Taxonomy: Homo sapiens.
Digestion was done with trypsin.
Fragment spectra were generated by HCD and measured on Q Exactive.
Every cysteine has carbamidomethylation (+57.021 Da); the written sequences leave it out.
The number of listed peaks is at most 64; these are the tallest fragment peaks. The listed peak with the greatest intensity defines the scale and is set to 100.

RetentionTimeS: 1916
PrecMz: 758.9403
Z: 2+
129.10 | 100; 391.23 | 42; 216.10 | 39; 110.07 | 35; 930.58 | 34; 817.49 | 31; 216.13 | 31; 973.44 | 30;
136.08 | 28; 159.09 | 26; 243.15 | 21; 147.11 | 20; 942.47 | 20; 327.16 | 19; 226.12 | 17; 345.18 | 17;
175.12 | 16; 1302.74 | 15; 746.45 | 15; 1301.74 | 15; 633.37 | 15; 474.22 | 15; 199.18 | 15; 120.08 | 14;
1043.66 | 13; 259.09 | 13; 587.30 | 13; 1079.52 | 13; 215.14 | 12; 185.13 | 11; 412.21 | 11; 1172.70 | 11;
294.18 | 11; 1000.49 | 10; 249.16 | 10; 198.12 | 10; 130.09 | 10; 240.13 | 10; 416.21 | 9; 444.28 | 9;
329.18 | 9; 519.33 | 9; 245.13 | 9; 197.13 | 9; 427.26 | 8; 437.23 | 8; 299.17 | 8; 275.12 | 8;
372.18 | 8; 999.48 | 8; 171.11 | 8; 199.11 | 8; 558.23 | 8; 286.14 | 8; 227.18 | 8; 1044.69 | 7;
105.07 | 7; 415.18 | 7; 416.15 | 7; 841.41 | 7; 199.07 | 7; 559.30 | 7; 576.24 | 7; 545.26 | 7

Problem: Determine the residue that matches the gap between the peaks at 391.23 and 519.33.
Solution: The separation is 128.10, consistent with lysine (K) at residue mass 128.09.

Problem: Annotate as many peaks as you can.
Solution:
- y1 +K, 147.11
- y2 +F, 294.18
- y3 +P, 391.23
- y4 +K, 519.33
- y5 +N, 633.37
- y6 +I, 746.45
- y7 +A, 817.49
- y8 +L, 930.58
- y9 +I, 1043.66
- y10 +E, 1172.70
- y11 +E, 1301.74
- b2 +SK, 216.13
- b3 +E, 345.18
- b4 +E, 474.22
- b5 +I, 587.30
- y1-H2O, 129.10
- y1-NH3, 130.09
- b2-H2O, 198.12
- b2-NH3, 199.11
- b3-H2O, 327.16
- a5, 559.30
- AIN internal, 299.17
- EEI internal, 372.18
- EILA internal, 427.26
- imm F, 120.08
- y11 M+1, 1302.74

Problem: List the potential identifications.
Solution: SKEEILAINKPFK
Confidence: 0.99